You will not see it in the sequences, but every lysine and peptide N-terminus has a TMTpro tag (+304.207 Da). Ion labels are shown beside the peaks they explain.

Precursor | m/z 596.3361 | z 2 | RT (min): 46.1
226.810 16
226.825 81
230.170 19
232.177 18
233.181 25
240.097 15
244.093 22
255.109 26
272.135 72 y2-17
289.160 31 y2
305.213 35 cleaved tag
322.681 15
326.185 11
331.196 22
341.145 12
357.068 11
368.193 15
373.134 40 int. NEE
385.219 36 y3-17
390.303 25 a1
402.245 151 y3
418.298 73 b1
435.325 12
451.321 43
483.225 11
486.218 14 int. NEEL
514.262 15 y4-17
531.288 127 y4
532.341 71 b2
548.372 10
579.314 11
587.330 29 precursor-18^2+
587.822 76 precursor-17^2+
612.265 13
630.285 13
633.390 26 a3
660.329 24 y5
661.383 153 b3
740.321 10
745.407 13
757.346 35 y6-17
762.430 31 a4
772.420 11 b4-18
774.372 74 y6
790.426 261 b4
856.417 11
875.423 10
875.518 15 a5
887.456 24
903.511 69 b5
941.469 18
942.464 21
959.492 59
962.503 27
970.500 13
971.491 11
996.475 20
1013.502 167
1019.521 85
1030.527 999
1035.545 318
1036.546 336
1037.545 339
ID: LNEELNR
Probability correct: 95%
Modifications: only the fixed ones
Monoisotopic mass: 1190.6580 Da
Precursor error: -0.3 ppm
Intensity explained: 34%
Bonds covered: 5 of 6
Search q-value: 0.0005
Protein's organism: Bdellovibrio bacteriovorus

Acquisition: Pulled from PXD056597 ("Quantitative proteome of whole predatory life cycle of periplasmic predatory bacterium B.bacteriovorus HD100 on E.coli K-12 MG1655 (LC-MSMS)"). Species of origin: Bdellovibrio bacteriovorus HD100. Cell pellets boiled in SDS/DTT, SP3 cleanup, trypsin digestion, TMTpro 18-plex labelling with pooled reference, high-pH reversed-phase prefractionation into 9 pools, nano-LC C18 DDA on Orbitrap with HCD. The digesting enzyme was trypsin. The spectra were recorded on Orbitrap Fusion Lumos.